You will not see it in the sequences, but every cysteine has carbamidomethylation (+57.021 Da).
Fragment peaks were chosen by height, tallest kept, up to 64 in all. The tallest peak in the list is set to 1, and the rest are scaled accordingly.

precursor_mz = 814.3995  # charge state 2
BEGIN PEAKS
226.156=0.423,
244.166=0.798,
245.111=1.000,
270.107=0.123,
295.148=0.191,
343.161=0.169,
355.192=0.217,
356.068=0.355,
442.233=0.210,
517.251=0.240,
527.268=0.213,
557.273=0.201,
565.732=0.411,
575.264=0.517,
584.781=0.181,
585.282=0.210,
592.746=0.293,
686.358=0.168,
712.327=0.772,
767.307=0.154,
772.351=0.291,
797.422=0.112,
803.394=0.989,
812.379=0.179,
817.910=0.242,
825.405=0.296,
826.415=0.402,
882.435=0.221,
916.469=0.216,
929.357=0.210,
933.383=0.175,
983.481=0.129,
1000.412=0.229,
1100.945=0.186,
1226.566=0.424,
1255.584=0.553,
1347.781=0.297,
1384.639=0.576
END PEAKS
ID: VSSVSDHIGTQDSAPK - 99%
PTMs: none; Elemental formula: C67H110N20O27; Bond coverage: 9 of 15; Precursor neutral mass: 1626.784 Da; Order not shown by the fragments: V1-V4, Q11-D12, S13-A14, P15-K16
Peaks accounted for: 803.39 [y8+]; 244.17 [y2+]; 712.33 [b7+]; 1384.64 [b14+]; 1255.58 [y12+]; 575.26 [b6+]; 1226.57 [b12+]; 226.16 [y2-H2O+]; 825.41 [b8+]; 882.44 [b9+]; 355.19 [b4-H2O+]; 916.47 [y9+]; 527.27 [y10++]; 442.23 [b5-H2O+]; 585.28 [y11++ isotope]; 584.78 [y11++]; 983.48 [b10+]

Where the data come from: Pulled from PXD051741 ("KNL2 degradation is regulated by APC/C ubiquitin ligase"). The origin of the sample is Arabidopsis thaliana. The digestion used trypsin. The mass spectrometer was maXis.